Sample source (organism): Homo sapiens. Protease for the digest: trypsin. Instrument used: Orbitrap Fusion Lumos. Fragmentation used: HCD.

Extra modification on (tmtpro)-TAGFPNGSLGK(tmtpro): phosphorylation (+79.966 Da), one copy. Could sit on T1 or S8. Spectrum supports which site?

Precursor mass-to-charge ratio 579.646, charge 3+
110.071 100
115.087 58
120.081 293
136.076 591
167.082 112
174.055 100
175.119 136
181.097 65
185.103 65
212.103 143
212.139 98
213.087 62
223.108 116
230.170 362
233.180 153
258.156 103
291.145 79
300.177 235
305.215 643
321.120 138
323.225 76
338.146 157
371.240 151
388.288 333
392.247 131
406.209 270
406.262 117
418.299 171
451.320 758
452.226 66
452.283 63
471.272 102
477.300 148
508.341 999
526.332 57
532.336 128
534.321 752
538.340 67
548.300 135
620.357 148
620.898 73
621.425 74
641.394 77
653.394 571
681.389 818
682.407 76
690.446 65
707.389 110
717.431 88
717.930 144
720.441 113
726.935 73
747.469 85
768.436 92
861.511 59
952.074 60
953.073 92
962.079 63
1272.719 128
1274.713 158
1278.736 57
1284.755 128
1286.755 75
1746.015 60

S8 accounts for b2+ at 477.300, b3+ at 534.321 and b4+ at 681.389, which T1 cannot do. Modified at S8: (tmtpro)-TAGFPNGS(ph)LGK(tmtpro).

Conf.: secure, 99%
Annotation:
451.320,y1+
508.341,y2+
621.425,y3+
406.262,b1+
477.300,b2+
534.321,b3+
681.389,b4+
690.446,y4-H3PO4+
747.469,y5-H3PO4+
861.511,y6-H3PO4+
653.394,a4+
120.081,imm. F
305.215,tag ion